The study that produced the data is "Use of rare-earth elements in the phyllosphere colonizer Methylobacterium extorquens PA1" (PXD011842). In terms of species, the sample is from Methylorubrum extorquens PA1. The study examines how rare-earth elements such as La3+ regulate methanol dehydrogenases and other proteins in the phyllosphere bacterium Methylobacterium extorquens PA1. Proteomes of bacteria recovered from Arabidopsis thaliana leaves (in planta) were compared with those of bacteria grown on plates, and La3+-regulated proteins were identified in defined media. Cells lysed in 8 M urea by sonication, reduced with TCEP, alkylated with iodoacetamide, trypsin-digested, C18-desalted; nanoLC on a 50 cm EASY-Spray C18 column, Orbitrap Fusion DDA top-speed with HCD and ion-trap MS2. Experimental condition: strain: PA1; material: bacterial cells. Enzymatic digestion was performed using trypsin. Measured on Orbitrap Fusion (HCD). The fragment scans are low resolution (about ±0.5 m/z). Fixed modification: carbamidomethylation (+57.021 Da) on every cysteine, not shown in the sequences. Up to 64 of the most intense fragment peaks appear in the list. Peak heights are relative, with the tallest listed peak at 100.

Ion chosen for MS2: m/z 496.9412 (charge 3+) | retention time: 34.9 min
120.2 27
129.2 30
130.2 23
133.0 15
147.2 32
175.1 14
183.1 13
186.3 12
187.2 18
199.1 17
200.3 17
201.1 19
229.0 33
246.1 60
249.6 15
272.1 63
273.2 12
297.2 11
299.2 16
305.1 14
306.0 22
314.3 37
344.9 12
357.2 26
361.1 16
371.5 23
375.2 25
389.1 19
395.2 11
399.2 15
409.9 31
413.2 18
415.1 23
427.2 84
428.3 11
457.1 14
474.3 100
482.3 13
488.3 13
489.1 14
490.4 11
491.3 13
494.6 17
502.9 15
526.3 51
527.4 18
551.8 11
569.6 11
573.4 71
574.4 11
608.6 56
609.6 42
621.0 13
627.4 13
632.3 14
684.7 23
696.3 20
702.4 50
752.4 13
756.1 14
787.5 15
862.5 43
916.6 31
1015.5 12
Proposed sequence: KGQIVTCEVVEVK [0.99]
Modifications: only the fixed ones
Chemical formula: C64H113N17O21S
Mass error: +0.0 ppm
Explained intensity: 48%
Cleavages seen: 9 of 12
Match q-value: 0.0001
Protein match: 30S ribosomal protein S1 (rpsA, A0A1S1P200)
Protein's organism: Methylorubrum extorquens
Measured neutral mass: 1487.802 Da
Residues whose order the peaks leave open: K1-I4
What each peak is:
120.2 27 unassigned
129.2 30 y1-H2O
130.2 23 unassigned
133.0 15 unassigned
147.2 32 y1
175.1 14 unassigned
183.1 13 unassigned
186.3 12 unassigned
187.2 18 unassigned
199.1 17 unassigned
200.3 17 unassigned
201.1 19 unassigned
229.0 33 unassigned
246.1 60 y2
249.6 15 unassigned
272.1 63 unassigned
273.2 12 unassigned
297.2 11 b3-NH3
299.2 16 unassigned
305.1 14 unassigned
306.0 22 unassigned
314.3 37 b3 or b6 2+
344.9 12 unassigned
357.2 26 y3-H2O
361.1 16 unassigned
371.5 23 unassigned
375.2 25 y3
389.1 19 unassigned
395.2 11 unassigned
399.2 15 unassigned
409.9 31 unassigned
413.2 18 unassigned
415.1 23 unassigned
427.2 84 b4
428.3 11 b4 iso1
457.1 14 unassigned
474.3 100 y4
482.3 13 y8 2+
488.3 13 unassigned
489.1 14 unassigned
490.4 11 unassigned
491.3 13 precursor-H2O 3+
494.6 17 unassigned
502.9 15 unassigned
526.3 51 b5
527.4 18 b5 iso1
551.8 11 unassigned
569.6 11 unassigned
573.4 71 y5
574.4 11 y5 iso1
608.6 56 unassigned
609.6 42 unassigned
621.0 13 unassigned
627.4 13 b6
632.3 14 unassigned
684.7 23 unassigned
696.3 20 unassigned
702.4 50 y6
752.4 13 unassigned
756.1 14 unassigned
787.5 15 b7
862.5 43 y7
916.6 31 b8
1015.5 12 b9